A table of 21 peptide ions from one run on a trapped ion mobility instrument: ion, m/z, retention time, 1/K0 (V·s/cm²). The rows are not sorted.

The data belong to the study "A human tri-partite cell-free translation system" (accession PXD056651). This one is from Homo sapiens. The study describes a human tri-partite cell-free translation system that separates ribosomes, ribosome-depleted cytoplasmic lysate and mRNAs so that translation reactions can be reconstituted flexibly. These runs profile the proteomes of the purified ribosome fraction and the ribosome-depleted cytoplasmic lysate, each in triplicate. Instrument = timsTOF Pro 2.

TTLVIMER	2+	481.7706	53.8	0.825
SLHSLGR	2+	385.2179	12.1	0.753
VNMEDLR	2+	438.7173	34.6	0.761
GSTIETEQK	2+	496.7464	10.6	0.809
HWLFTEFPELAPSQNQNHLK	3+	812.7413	85.0	1.003
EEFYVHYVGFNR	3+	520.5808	65.5	0.820
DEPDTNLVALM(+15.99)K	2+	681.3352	58.5	0.951
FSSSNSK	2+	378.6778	5.1	0.710
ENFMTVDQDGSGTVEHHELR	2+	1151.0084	46.4	1.194
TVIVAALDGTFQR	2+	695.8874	79.5	1.029
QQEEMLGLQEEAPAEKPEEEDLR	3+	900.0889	61.0	0.982
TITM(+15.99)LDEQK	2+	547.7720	26.5	0.857
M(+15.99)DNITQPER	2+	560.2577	17.5	0.831
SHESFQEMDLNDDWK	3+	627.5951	60.4	0.798
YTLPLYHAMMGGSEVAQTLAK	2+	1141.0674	89.3	1.270
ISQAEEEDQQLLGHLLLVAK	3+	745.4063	96.8	0.972
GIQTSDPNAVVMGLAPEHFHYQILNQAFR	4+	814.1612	95.1	0.994
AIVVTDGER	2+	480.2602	27.2	0.815
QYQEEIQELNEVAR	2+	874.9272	64.3	1.069
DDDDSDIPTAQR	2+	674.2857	27.1	0.932
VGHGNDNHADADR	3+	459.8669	6.1	0.765